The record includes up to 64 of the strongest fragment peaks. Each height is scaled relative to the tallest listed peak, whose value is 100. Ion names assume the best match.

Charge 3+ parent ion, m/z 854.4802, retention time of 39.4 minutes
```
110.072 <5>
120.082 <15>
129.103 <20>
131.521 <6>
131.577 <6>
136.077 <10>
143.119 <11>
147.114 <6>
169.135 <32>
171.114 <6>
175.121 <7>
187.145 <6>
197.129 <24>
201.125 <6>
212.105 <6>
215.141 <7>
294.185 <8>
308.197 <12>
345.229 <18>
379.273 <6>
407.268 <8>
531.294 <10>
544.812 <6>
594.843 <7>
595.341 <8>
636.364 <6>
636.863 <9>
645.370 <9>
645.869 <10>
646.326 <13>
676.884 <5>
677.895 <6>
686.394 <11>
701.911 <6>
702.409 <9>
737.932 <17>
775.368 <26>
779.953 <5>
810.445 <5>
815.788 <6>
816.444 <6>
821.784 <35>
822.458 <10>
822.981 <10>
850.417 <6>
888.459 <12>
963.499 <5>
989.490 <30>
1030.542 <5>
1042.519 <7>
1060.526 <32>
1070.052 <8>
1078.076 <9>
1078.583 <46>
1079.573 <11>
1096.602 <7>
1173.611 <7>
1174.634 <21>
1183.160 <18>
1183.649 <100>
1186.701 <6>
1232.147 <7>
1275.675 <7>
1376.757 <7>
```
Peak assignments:
175.121 → y1+
345.229 → y3+
531.294 → y5+
646.326 → y6+
775.368 → y7+
888.459 → y8+
989.490 → y9+
1060.526 → y10+
1173.611 → y11+
1078.076 → y21++
1183.160 → y23++
197.129 → b2+
294.185 → b3+
407.268 → b4+
1186.701 → b12+
1042.519 → y10-H2O+
1174.634 → y23-NH3++
686.394 → b14-NH3++
169.135 → a2+
379.273 → a4+
308.197 → internal-PPI
Best match: VPPIPGRELAGVTTLATLEDADGLR (90%)
Modifications: none
Calculated monoisotopic mass: 2560.3861 Da
Bond coverage: 13 of 24

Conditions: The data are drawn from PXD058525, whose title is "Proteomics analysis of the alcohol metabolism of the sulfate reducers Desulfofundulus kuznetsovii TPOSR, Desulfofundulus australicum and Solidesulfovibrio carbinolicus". The sample: material: cells; genotype: wild type; treatment: electron donor: methanol; dose: 20 mM; medium: sulfate basal medium with cobalt and vitamin B12; time: mid-exponential phase. Digestion of the proteins employed trypsin. Instrument: Orbitrap Exploris 480; fragmentation: HCD.